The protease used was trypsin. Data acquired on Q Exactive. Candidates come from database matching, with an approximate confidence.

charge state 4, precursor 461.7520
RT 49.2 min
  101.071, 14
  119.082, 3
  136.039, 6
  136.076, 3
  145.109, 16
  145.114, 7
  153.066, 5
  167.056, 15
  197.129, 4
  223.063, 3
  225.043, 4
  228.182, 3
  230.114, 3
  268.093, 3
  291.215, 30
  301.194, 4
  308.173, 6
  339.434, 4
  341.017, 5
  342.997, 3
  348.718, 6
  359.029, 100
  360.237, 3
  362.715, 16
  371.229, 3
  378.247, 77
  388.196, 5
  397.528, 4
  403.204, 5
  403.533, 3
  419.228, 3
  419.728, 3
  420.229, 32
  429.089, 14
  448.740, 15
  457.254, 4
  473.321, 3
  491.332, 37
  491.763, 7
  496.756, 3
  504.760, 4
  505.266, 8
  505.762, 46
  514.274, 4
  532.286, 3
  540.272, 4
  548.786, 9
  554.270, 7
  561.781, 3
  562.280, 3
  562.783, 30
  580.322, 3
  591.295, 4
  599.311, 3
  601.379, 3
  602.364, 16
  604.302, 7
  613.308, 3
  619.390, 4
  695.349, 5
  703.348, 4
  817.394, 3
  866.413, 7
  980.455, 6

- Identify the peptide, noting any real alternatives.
  [iTRAQ4plex]-YSGK[iTRAQ4plex]DGNNTQLSK[iTRAQ4plex]
Confidence: confident

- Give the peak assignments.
  101.071 -> imm. Q, 136.076 -> imm. Y, 145.109 -> intact tag, 230.114 -> internal TQ, 291.215 -> y1, 301.194 -> y4-H2O²⁺, 308.173 -> b1, 360.237 -> y2-H2O, 362.715 -> b4²⁺, 378.247 -> y2, 420.229 -> b5²⁺, 448.740 -> b6²⁺, 457.254 -> parent-H2O⁴⁺, 473.321 -> y3-H2O, 491.332 -> y3, 496.756 -> b7-H2O²⁺, 505.762 -> b7²⁺, 532.286 -> internal SGK[iTRAQ4plex]D, 554.270 -> b8-NH3²⁺, 562.783 -> b8²⁺, 601.379 -> y4-H2O, 602.364 -> y4-NH3, 604.302 -> b9-H2O²⁺, 613.308 -> b9²⁺, 619.390 -> y4